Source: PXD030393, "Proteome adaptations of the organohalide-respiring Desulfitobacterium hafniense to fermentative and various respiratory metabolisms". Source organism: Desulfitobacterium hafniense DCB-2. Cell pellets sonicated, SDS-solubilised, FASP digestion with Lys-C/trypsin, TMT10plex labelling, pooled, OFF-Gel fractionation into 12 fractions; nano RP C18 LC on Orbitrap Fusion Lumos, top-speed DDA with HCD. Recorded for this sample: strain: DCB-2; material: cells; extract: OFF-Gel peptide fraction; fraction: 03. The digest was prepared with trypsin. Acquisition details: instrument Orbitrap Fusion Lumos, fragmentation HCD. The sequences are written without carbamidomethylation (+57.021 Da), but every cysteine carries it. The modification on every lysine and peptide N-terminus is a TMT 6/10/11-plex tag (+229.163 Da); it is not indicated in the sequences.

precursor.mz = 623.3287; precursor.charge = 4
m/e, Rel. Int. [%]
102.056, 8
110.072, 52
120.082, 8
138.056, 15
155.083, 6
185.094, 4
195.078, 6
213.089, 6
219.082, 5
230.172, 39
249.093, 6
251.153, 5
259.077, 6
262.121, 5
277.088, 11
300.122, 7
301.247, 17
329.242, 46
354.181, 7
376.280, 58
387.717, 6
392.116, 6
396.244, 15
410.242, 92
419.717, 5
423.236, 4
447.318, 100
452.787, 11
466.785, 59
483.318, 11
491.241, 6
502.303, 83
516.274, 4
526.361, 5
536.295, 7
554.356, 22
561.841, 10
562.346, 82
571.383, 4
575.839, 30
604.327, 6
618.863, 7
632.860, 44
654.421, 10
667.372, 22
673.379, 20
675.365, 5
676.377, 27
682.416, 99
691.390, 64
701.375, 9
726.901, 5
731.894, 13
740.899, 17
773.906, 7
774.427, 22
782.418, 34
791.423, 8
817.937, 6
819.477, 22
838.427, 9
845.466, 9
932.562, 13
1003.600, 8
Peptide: VPGAQHLAFNSETAM(ox)EDAK
Estimated confidence: 99%
PTMs: oxidation on M15; Elemental formula: C102[13C]8H174N26[15N]2O35S; Mass error: +9.3 ppm; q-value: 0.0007; Protein: Carbon monoxide dehydrogenase (Dhaf_2798, B8FXA3); Organism: Desulfitobacterium hafniense; Neutral mass: 2489.286 Da; Residues the ladder does not order: P2-G3
Fragment annotation: 102.056: immonium E; 110.072: immonium H; 120.082: immonium F; 155.083: int PG; 219.082: int AM(ox); 230.172: intact tag; 249.093: int M(ox)E-CO; 251.153: int HL; 259.077: int M(ox)E-H2O; 262.121: int FN; 277.088: int M(ox)E; 301.247: a1; 329.242: b1; 354.181: int PGAQ; 376.280: y1; 387.717: y5-CH4SO++; 392.116: int M(ox)ED; 410.242: b6++; 419.717: y5++; 447.318: y2; 466.785: b7++; 483.318: b3; 491.241: int PGAQH; 502.303: b8++; 526.361: a4; 554.356: b4; 562.346: y3; 575.839: b9++; 604.327: int PGAQHL; 632.860: b10++; 654.421: a5; 667.372: b11-H2O++; 673.379: y4-H2O; 676.377: b11++; 682.416: b5; 691.390: y4; 731.894: b12-H2O++; 740.899: b12++; 774.427: y5-CH4SO; 782.418: b13-H2O++; 791.423: b13++; 817.937: b14-H2O++; 819.477: b6; 838.427: y5; 845.466: y6-CH4SO; 932.562: b7; 1003.600: b8